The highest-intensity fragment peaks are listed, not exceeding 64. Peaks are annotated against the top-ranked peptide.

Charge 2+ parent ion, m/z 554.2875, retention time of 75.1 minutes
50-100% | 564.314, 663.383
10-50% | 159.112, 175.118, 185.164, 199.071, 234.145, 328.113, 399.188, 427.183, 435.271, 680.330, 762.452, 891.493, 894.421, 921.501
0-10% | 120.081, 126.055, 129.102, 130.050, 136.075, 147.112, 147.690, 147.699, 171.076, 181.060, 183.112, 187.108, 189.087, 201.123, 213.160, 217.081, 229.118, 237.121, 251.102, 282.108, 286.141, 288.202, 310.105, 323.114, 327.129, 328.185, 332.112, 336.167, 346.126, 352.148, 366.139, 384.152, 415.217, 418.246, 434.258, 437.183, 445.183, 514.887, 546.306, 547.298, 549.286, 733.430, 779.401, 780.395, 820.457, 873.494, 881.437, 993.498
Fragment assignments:
120.081: immonium F
175.118: y1
189.087: a2
199.071: b2-H2O
201.123: internal EV-CO
217.081: b2
229.118: internal EV
288.202: y2
328.113: b3-H2O
346.126: b3
415.217: internal SEVV
418.246: y3-NH3
427.183: b4-H2O
435.271: y3
546.306: y4-H2O
564.314: y4
663.383: y5
762.452: y6
891.493: y7
First choice: ESEVVEFIR (0.99)
Modifications: none; Formula: C49H78N12O17; Calculated monoisotopic mass: 1106.5608 Da; Precursor error: -0.3 ppm; Share of listed intensity explained: 48%; Bonds covered: 7 of 8; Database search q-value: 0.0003
Likely interfering peptide: IVDVMDSLSK/2 at m/z 553.79, with y1 147.112, b2 213.160, y2 234.145, b3 328.185, y4 434.258, y5 549.286, y6 680.330, y7 779.401, y8 894.421, y9 993.498

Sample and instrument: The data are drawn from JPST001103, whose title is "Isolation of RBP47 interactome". The sample was taken from Arabidopsis thaliana. Recorded for this sample: material: leaf; extract: anti-GFP immunoprecipitate, on-bead tryptic digest. Protease used: trypsin. Instrument used: LTQ Orbitrap.